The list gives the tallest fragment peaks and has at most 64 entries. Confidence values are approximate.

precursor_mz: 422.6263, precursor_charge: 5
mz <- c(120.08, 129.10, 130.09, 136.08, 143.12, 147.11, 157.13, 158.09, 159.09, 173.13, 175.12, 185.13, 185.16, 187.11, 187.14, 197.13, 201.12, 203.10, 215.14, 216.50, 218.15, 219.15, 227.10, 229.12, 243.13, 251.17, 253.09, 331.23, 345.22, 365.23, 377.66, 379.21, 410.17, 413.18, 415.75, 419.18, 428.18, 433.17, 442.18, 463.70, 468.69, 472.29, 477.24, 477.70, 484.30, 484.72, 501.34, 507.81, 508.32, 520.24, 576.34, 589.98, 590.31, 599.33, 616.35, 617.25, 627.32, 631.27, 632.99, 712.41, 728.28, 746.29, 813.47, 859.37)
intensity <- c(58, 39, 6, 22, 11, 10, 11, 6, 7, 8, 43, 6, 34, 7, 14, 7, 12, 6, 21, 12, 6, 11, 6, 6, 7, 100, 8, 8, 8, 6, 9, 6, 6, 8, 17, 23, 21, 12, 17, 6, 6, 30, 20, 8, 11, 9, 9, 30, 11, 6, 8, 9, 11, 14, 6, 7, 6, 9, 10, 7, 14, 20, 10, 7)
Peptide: VIETERDDHALTIDGLRR
Probability correct: 99%
Chemical formula: C88H149N29O31; Theoretical neutral mass: 2108.0974 Da; Precursor mass error: -1.1 ppm; Bonds covered: 10 of 17; Protein match: HOOK multi-domain protein (AA0117_g2950, A0A177DVM5); Precursor neutral mass: 2108.095 Da; Stretches of unproven order: V1-I2, T4-D8, G15-R17
Labelled peaks: y1+ 175.12, y4++ 251.17, y5+ 616.35, y6++ 365.23, y7++ 415.75, y8++ 472.29, y9++ 507.81, y10++ 576.34, y15+++ 589.98, y16+++ 632.99, y1-NH3+ 158.09, y4-NH3+ 484.30, y5-NH3+ 599.33, y6-NH3+ 712.41, y7-NH3+ 813.47, a2+ 185.16, y15+++ isotope 590.31

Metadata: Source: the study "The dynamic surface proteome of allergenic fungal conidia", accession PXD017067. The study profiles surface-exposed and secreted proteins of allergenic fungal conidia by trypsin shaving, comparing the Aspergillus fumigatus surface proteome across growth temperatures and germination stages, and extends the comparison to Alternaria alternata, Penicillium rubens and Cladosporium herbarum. Live conidia washed in ammonium bicarbonate, shaved with trypsin for 5 min, filtered and dried; secreted proteins purified by C4 SPE and digested. Nano-RSLC C18 reversed-phase, Q Exactive Plus/HF, positive mode, Top10 DDA with HCD. Conditions of this sample: organism: Alternaria alternata; material: resting conidia. Enzymatic digestion was performed using trypsin.